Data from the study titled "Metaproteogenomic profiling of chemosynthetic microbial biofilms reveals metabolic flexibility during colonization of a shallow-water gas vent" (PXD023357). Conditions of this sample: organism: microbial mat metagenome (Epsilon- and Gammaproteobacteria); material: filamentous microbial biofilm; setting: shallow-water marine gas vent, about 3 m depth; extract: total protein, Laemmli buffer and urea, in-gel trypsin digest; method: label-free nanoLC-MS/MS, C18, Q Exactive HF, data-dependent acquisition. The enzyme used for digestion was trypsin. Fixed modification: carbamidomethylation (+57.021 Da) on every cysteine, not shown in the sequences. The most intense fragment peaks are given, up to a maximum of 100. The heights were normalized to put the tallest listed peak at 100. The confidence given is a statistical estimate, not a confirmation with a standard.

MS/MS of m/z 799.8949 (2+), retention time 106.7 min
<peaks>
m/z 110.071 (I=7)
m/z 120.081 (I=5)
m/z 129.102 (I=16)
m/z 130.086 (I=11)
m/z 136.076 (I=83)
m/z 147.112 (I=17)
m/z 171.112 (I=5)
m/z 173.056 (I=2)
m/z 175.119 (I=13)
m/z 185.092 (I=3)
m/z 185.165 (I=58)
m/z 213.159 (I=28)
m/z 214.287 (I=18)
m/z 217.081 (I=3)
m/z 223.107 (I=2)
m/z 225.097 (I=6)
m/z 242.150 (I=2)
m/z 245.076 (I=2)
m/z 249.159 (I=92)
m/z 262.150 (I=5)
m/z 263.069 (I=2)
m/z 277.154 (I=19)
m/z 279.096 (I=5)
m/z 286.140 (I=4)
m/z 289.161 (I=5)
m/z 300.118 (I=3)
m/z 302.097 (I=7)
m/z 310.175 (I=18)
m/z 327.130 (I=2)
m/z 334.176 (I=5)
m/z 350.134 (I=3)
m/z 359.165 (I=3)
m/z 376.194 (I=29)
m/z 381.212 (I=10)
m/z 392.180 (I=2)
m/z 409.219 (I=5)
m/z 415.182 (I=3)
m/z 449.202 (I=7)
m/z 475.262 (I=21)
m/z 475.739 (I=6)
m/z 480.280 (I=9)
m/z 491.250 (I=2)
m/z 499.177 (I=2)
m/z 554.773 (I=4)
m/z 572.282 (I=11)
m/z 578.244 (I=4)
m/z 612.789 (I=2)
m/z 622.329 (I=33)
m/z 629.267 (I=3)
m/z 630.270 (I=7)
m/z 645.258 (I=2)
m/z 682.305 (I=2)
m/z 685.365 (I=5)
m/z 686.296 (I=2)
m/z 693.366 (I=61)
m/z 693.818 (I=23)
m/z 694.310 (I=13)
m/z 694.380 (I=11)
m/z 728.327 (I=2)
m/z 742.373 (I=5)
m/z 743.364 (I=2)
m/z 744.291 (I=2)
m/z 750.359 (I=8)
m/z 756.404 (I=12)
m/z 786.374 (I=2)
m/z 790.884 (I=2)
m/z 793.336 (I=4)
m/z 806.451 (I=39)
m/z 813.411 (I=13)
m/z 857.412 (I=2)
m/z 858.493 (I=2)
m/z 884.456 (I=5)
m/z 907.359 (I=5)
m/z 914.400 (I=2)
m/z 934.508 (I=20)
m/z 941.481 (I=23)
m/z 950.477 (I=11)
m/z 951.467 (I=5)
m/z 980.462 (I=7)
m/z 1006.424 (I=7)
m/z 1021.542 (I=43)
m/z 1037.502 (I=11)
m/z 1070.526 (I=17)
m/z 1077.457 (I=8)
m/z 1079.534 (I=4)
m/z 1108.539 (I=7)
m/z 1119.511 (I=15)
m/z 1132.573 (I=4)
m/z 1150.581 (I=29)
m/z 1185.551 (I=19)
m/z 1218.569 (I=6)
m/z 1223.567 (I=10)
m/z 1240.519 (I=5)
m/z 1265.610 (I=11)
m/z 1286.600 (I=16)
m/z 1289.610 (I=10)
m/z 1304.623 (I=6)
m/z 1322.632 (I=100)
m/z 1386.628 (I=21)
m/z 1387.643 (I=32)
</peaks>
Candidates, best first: {"YIGDESQIAFVSNR": 0.99}
PTMs: none; Molecular formula: C70H107N19O24; Theoretical neutral mass: 1597.7736 Da; Share of listed intensity explained: 52%; Precursor neutral mass: 1597.775 Da
Fragment annotation:
- 1322.632: y12+
- 249.159: a2+
- 136.076: Y immonium
- 693.366: y6+
- 1021.542: y9+
- 806.451: y7+
- 622.329: y5+
- 376.194: y3+
- 1150.581: y10+
- 475.262: y4+
- 934.508: y8+
- 277.154: b2+
- 175.119: y1+
- 1265.610: y11+
- 449.202: b4+
- 302.097: int. GDE
- 1304.623: y12-H2O+
- 334.176: b3+
- 289.161: y2+
- 171.112: int. IG
- 120.081: F immonium
- 578.244: b5+
- 1132.573: y10-H2O+
- 793.336: b7+
- 286.140: int. IGD
- 217.081: int. ES
- 359.165: y3-NH3+
- 415.182: int. IGDE
- 245.076: int. DE
- 173.056: int. GD
- 790.884: p-H2O++
- 242.150: int. QI